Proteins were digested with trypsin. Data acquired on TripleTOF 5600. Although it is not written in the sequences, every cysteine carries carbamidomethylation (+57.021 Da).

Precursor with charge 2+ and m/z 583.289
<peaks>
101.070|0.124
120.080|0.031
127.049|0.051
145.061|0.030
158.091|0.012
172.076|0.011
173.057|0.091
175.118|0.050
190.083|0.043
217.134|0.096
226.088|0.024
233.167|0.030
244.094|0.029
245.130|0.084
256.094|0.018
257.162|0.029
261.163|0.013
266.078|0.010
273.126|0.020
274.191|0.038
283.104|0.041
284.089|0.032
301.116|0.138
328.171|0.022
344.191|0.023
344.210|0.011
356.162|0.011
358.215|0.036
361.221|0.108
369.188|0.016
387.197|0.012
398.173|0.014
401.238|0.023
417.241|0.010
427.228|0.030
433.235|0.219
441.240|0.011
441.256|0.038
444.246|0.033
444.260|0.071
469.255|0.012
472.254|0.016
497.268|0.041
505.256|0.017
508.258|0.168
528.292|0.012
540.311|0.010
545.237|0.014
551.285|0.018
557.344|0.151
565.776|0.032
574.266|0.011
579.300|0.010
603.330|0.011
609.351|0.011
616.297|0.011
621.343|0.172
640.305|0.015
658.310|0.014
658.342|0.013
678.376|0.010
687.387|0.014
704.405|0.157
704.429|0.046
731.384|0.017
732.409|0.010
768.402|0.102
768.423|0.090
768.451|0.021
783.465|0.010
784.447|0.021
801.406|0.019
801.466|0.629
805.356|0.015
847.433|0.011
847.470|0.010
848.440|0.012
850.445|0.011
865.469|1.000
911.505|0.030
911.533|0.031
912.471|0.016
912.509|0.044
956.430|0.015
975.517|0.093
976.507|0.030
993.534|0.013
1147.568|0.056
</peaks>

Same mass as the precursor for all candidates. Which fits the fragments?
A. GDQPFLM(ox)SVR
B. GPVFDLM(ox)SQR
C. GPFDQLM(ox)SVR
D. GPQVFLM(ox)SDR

A.

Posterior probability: 0.99
Assignments: 175.118: y1; 274.191: y2; 361.221: y3; 508.258: y4; 621.343: y5; 768.402: y6; 865.469: y7; 433.235: y7++; 993.534: y8; 497.268: y8++; 173.057: b2; 301.116: b3; 398.173: b4; 545.237: b5; 658.310: b6; 805.356: b7; 158.091: y1-NH3; 257.162: y2-NH3; 344.191: y3-NH3; 444.260: y4-CH4SO; 557.344: y5-CH4SO; 603.330: y5-H2O; 801.466: y7-CH4SO; 847.433: y7-H2O; 848.440: y7-NH3; 401.238: y7-CH4SO++; 975.517: y8-H2O; 976.507: y8-NH3; 283.104: b3-H2O; 284.089: b3-NH3; 640.305: b6-H2O; 145.061: a2; 273.126: a3; 217.134: internal PF-CO; 233.167: internal FL-CO; 244.094: internal DQ; 245.130: internal PF; 261.163: internal FL; 358.215: internal PFL; 101.070: imm(Q); 120.080: imm(F)